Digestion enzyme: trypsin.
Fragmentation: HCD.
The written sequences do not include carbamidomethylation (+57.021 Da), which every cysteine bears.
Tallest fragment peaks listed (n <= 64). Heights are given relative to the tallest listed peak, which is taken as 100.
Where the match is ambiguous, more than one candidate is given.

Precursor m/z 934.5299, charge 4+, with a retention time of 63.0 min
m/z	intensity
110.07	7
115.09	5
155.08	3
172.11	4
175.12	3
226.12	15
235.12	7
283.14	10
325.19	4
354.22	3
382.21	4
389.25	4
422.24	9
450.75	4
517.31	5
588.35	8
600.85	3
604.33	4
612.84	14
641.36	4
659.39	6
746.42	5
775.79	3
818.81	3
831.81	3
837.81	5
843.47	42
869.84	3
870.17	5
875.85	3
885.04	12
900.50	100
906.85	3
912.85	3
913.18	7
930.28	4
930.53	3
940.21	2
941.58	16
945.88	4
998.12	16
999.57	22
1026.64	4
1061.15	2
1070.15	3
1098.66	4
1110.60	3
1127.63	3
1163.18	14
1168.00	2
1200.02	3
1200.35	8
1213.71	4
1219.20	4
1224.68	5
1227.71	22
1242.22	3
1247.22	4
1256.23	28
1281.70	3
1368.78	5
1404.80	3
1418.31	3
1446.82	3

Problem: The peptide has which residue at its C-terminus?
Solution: The residue is arginine (R).

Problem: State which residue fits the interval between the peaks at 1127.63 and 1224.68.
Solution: The two peaks differ by 97.05; this matches proline (P), residue mass 97.05.

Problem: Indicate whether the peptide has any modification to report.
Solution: No, none.

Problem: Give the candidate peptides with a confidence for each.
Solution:
#1 HPSIRNPVSLVVTRLVILGSGEEGPQVGPSAAQTLR | confident, 99%

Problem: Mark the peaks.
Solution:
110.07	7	imm. H
115.09	5	?
155.08	3	internal GP
172.11	4	?
175.12	3	y1
226.12	15	internal PQ
235.12	7	b2
283.14	10	internal GPQ
325.19	4	internal PQV
354.22	3	?
382.21	4	internal GPQV
389.25	4	y3
422.24	9	y8(2+)
450.75	4	y9(2+)
517.31	5	y4
588.35	8	y5
600.85	3	b11(2+)
604.33	4	y12-NH3(2+)
612.84	14	y12(2+)
641.36	4	y13(2+)
659.39	6	y6
746.42	5	y7
775.79	3	b22(3+)
818.81	3	b23(3+)
831.81	3	?
837.81	5	b24(3+)
843.47	42	y8
869.84	3	?
870.17	5	b25(3+)
875.85	3	?
885.04	12	b16(2+)
900.50	100	y9
906.85	3	?
912.85	3	b26(3+)
913.18	7	b26(3+) iso1
930.28	4	parent-NH3(4+)
930.53	3	parent-NH3(4+) iso1
940.21	2	?
941.58	16	b17(2+)
945.88	4	b27(3+)
998.12	16	b18(2+)
999.57	22	y10
1026.64	4	b19(2+)
1061.15	2	b20-H2O(2+)
1070.15	3	b20(2+)
1098.66	4	b21(2+)
1110.60	3	y11-NH3
1127.63	3	y11
1163.18	14	b22(2+)
1168.00	2	?
1200.02	3	y35(3+)
1200.35	8	y35(3+) iso1
1213.71	4	?
1219.20	4	b23-NH3(2+)
1224.68	5	y12
1227.71	22	b23(2+)
1242.22	3	?
1247.22	4	b24-H2O(2+)
1256.23	28	b24(2+)
1281.70	3	y13
1368.78	5	b26(2+)
1404.80	3	?
1418.31	3	b27(2+)
1446.82	3	b28(2+)

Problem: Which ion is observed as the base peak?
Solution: The peak at m/z 900.50 is the ion y9, which here means the last 9 residues (GPSAAQTLR), charge 1+.

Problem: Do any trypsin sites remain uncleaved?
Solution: n = 2; after R5 and R14.

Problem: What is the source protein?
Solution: A disintegrin and metalloproteinase with thrombospondin motifs 4 (ADAMTS4, O75173), residues 255 to 290.